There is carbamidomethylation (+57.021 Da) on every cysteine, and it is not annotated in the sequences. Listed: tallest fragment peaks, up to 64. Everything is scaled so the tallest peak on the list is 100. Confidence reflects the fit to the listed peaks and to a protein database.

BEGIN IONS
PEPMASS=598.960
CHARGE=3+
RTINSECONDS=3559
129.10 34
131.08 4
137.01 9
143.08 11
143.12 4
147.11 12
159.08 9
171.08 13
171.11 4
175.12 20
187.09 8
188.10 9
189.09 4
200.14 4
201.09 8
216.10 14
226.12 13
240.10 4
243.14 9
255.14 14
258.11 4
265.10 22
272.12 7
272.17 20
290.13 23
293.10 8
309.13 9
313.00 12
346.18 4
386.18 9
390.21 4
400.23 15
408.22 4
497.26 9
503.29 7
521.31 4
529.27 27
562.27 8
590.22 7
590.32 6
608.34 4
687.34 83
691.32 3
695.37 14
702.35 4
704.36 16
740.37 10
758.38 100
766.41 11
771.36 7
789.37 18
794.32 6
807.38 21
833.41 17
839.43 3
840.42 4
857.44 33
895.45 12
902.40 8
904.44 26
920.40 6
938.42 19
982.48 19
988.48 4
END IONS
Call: NKTSTTSSMVASAEQPR
Probability: 98%
Mods: none | Formula: C71H123N23O29S | Calculated mass: 1793.8578 Da | Bond coverage: 9 of 16 | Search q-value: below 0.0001 | Protein match: Protein phosphatase 1 regulatory inhibitor subunit 2 (PPP1R2, F6T1H7) | Protein positions: 17-33 | Taxon: Macaca mulatta | Order taken from the database: N1-K2, T3-S8, S12-A13
Peak annotations: 758.38 [y7], 687.34 [y6], 857.44 [y8], 529.27 [y4], 290.13 [int(TST)], 807.38 [b8], 175.12 [y1], 272.17 [y2], 938.42 [b9], 789.37 [b8-H2O], 400.23 [y3], 255.14 [y2-NH3], 226.12 [b2-NH3], 171.08 [int(TS-H2O)], 740.37 [y7-H2O], 159.08 [int(AS)], 243.14 [b2], 201.09 [int(AE)], 272.12 [int(TST-H2O)], 988.48 [y9], 840.42 [y8-NH3], 131.08 [int(AS-CO)], 143.12 [int(VA-CO)], 240.10 [int(EQ-H2O)], 189.09 [int(TS)], 258.11 [int(EQ)], 171.11 [int(VA)], 839.43 [y8-H2O]
Apparently also in the isolation window: NTSEASSLNFK, 2+, precursor 599.29. Ions: 147.11 [y1], 216.10 [b2], 408.22 [y3], 521.31 [y4], 608.34 [y5], 695.37 [y6], 766.41 [y7], 895.45 [y8], 982.48 [y9]

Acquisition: The study's record names Macaca mulatta and Rattus norvegicus. Sample conditions: material: dorsolateral prefrontal cortex; time: 25.3 years of age; age group: aged; extract: heat-stable fraction, total lysate (unenriched). The enzyme used for digestion was trypsin. Which instrument? Q Exactive.